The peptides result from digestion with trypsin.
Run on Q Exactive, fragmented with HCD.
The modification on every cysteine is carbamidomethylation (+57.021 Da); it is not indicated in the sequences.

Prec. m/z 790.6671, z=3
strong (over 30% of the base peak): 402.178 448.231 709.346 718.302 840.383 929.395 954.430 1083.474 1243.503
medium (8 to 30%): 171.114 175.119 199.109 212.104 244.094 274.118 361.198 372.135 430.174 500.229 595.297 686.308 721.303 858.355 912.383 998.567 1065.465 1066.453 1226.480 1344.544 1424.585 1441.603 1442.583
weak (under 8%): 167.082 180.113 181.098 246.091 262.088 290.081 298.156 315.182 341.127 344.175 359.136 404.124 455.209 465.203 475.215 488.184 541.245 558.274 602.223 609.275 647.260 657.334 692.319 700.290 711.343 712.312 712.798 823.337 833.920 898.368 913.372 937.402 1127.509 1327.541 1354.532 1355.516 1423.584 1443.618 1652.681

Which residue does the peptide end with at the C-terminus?
R (arginine).

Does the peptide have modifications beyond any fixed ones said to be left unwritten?
No modification to report.

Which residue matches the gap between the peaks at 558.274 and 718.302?
The distance between the peaks is 160.028, which fits the residue mass of cysteine (C) with carbamidomethylation, 160.031.

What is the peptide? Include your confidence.
  AGDWKCPNPTCENMNFSWR (confidence 99%)

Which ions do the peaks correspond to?
171.114,int(PT-CO)
175.119,y1
181.098,int(PT-H2O)
199.109,int(PT)
212.104,int(PN)
244.094,b3
246.091,int(NM)
262.088,int(TC)
274.118,int(SW)
290.081,int(CE)
298.156,y4^2
315.182,int(WK)
344.175,y2-NH3
359.136,int(GDW)
361.198,y2
372.135,int(CPN)
402.178,a4
404.124,int(CEN)
430.174,b4
448.231,y3
465.203,b8^2
475.215,int(WKC)
488.184,int(PTCE)
500.229,int(KCPN)
541.245,b5-NH3
558.274,b5
595.297,y4
602.223,int(PTCEN)
692.319,y5-NH3
700.290,b6-H2O
709.346,y5
712.312,y11-H2O^2
712.798,y11-NH3^2
718.302,b6
721.303,y11^2
840.383,y6
898.368,y14-NH3^2
912.383,b8-NH3
929.395,b8
937.402,y7-NH3
954.430,y7
1065.465,y8-H2O
1066.453,y8-NH3
1083.474,y8
1127.509,b10
1226.480,y9-NH3
1243.503,y9
1327.541,y10-NH3
1344.544,y10
1423.584,y11-H2O
1424.585,y11-NH3
1441.603,y11
1652.681,y13

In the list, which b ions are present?
b3, b4, b5, b6, b8 and b10.

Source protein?
RNA-binding protein FUS (FUS, P35637), residues 423 to 441.

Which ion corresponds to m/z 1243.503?
The ion y9 accounts for m/z 1243.503: the last 9 residues (CENMNFSWR), charge 1+.